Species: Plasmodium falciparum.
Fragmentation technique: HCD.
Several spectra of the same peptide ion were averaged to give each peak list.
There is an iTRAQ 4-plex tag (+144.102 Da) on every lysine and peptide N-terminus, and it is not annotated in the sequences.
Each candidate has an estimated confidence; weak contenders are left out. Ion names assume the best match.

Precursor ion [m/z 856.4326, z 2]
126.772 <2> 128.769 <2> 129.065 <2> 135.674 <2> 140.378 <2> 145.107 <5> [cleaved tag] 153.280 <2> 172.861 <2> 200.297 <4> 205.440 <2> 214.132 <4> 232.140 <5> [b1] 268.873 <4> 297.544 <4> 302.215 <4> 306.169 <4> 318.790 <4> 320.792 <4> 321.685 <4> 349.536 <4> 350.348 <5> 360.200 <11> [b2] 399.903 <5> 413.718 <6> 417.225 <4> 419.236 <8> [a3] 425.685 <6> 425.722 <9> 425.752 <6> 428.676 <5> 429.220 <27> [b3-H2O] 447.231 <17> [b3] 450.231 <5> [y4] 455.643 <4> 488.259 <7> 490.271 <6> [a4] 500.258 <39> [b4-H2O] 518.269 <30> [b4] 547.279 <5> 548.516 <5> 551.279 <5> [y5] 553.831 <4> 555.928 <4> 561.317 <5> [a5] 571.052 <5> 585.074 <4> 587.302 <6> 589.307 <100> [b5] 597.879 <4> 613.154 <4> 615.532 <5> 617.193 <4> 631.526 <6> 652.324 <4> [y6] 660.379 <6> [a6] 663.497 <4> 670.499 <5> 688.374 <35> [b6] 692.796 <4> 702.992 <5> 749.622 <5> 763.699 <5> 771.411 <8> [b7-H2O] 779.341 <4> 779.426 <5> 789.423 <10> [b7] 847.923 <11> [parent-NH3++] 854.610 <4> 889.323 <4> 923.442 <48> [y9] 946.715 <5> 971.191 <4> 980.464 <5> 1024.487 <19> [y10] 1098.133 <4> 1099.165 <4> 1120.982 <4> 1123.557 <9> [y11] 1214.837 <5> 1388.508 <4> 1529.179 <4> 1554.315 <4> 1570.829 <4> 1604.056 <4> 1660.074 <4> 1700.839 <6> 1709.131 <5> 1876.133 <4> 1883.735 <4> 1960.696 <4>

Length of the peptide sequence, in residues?
Length: 16 residues.

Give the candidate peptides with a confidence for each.
SQSAAVTPSSTTSSTR
Probability: 0.99

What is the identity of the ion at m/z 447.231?
m/z 447.231 is identified as b3, representing the first 3 residues (SQS), charge 1+.

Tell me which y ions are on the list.
y4, y5, y6, y9, y10 and y11.